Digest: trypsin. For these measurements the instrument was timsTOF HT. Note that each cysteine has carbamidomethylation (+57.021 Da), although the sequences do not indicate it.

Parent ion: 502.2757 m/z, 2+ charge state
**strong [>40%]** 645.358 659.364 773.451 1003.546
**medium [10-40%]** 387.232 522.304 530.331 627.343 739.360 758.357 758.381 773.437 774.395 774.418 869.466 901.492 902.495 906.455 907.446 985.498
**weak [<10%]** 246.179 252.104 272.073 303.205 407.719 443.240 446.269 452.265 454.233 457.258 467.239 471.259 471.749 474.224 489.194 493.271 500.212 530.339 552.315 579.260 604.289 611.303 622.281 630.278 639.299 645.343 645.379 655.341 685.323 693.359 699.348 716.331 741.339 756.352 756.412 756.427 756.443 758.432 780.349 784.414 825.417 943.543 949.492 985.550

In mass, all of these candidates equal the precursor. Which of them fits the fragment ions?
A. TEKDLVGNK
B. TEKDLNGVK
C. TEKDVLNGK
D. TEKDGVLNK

Choice B (TEKDLNGVK).

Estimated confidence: 0.99
Interpreted peaks: y2 = 246.18 | y3 = 303.21 | y7^2 = 387.23 | y8-17^2 = 443.24 | int KDLN = 471.26 | b4 = 474.22 | prec-18^2 = 493.27 | y5 = 530.33 | y6-18 = 627.34 | y6 = 645.36 | b7-17 = 741.34 | y7-17 = 756.43 | b7 = 758.36 | y7 = 773.45 | y8 = 902.50 | prec = 1003.55